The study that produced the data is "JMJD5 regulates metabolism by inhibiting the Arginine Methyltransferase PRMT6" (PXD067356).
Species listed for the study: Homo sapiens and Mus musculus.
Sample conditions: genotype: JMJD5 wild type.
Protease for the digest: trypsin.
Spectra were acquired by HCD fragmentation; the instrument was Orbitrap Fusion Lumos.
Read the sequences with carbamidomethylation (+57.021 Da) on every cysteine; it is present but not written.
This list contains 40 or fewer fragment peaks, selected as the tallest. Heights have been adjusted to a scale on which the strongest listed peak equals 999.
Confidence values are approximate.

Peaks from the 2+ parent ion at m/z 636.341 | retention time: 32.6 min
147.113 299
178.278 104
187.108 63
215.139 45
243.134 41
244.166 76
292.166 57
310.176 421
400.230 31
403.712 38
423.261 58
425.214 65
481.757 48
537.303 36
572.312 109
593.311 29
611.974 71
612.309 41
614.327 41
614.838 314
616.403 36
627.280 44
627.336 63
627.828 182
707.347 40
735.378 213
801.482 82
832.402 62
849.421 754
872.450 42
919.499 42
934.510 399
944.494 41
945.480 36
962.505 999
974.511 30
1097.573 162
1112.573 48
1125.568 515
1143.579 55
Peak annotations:
y1 +K: 147.11
y2 +Y: 310.18
y3 +L: 423.26
y4 +N: 537.30
y7 +TAY: 872.45
b3 +(+43.01)-VTR: 400.23
b5 +TA: 572.31
b6 +Y: 735.38
b7 +N: 849.42
b7^2+: 425.21
b8 +L: 962.51
b8^2+: 481.76
b9 +Y: 1125.57
y2-H2O: 292.17
y9-NH3: 1112.57
b7-NH3: 832.40
b8-H2O: 944.49
b8-NH3: 945.48
a8: 934.51
a9: 1097.57
precursor-H2O^2+: 627.34
precursor-NH3^2+: 627.83
Shortlist:
1) (+43.01)-VTRTAYNLYK (medium)